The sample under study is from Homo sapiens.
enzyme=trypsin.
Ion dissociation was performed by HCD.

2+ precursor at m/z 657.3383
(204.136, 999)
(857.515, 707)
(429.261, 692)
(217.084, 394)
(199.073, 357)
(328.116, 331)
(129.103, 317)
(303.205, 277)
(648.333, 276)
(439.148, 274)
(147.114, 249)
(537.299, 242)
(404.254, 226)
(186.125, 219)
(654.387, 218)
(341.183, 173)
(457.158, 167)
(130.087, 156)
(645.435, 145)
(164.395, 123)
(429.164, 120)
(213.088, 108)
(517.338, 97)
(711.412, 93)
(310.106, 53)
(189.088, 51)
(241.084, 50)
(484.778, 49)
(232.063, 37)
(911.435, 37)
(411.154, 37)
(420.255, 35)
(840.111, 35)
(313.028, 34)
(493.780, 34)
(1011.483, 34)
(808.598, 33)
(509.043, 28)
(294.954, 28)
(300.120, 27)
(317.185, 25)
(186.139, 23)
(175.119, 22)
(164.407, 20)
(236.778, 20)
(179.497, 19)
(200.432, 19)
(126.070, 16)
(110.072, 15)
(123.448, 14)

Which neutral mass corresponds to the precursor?
Neutral mass: 1312.662 Da; formula: (m/z − 1.00728) × 2.

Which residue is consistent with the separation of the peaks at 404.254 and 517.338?
The spacing of 113.084 matches leucine or isoleucine (L/I), whose residue mass is 113.084.

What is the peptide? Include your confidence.
[Gln->pyro-Glu]-QESEPDKLTVGK
Confidence: 0.99

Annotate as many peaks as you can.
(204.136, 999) y2
(857.515, 707) y8
(429.261, 692) y8++
(217.084, 394) int. ES
(199.073, 357) int. ES-H2O
(328.116, 331) b3
(129.103, 317) y1-H2O
(303.205, 277) y3
(648.333, 276) prec-H2O++
(439.148, 274) b4-H2O
(147.114, 249) y1
(537.299, 242) y10++
(404.254, 226) y4
(186.125, 219) y2-H2O
(654.387, 218) int. PDKLTV
(341.183, 173) int. PDK
(457.158, 167) b4
(130.087, 156) y1-NH3
(645.435, 145) y6
(164.395, 123) ?
(429.164, 120) a4
(213.088, 108) a2
(517.338, 97) y5
(711.412, 93) ?
(310.106, 53) b3-H2O
(189.088, 51) int. ES-CO
(241.084, 50) b2
(484.778, 49) y9-H2O++
(232.063, 37) ?
(911.435, 37) ?
(411.154, 37) ?
(420.255, 35) y8-H2O++
(840.111, 35) ?
(313.028, 34) ?
(493.780, 34) y9++
(1011.483, 34) ?
(808.598, 33) ?
(509.043, 28) ?
(294.954, 28) ?
(300.120, 27) a3
(317.185, 25) ?
(186.139, 23) ?
(175.119, 22) ?
(164.407, 20) ?
(236.778, 20) ?
(179.497, 19) ?
(200.432, 19) ?
(126.070, 16) ?
(110.072, 15) ?
(123.448, 14) ?

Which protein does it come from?
Zinc finger MYM-type protein 4 (ZMYM4, Q5VZL5), residues 1432 to 1443.

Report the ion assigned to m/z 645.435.
m/z 645.435 is due to y6, that is, the last 6 residues (KLTVGK), charge 1+.

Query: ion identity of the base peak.
Peak m/z 204.136 -> y2: the last 2 residues (GK), charge 1+.

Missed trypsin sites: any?
1, on the C-terminal side of K7.